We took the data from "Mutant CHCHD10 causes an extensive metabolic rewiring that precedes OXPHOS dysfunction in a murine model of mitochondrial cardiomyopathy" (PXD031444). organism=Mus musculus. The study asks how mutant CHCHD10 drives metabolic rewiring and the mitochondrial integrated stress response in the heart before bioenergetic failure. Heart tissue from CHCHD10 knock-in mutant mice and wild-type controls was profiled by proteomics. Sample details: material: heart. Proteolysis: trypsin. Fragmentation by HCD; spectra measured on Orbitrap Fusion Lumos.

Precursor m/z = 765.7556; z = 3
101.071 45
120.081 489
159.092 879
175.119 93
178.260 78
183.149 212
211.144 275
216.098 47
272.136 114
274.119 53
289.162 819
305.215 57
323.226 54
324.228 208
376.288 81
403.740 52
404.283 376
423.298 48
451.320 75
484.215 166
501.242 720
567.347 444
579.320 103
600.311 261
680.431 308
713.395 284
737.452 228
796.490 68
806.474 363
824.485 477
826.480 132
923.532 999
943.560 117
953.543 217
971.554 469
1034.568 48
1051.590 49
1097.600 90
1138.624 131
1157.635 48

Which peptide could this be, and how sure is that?
[+304.2071]-VYIGSFWSQPLLVPDNR
Match confidence: 99%
Alternative assignments: none close

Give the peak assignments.
Imm-Q = 101.071, Imm-F = 120.081, Imm-W = 159.092, y1+ = 175.119, internal PL-CO = 183.149, internal PL = 211.144, internal SQ = 216.098, y2-NH3+ = 272.136, internal WS = 274.119, y2+ = 289.162, intact tag = 305.215, internal PLL = 324.228, a1+ = 376.288, b1+ = 404.283, internal PLLV = 423.298, y4-NH3+ = 484.215, y4+ = 501.242, b2+ = 567.347, y5+ = 600.311, b3+ = 680.431, y6+ = 713.395, b4+ = 737.452, a5+ = 796.490, b5-H2O+ = 806.474, b5+ = 824.485, y7+ = 826.480, y8+ = 923.532, a6+ = 943.560, b6-H2O+ = 953.543, b6+ = 971.554, y9-NH3+ = 1034.568, y9+ = 1051.590, y10+ = 1138.624, b7+ = 1157.635

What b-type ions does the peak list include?
b1, b2, b3, b4, b5, b6 and b7.

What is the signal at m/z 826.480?
m/z 826.480: y7+, the last 7 residues (LLVPDNR), charge 1+.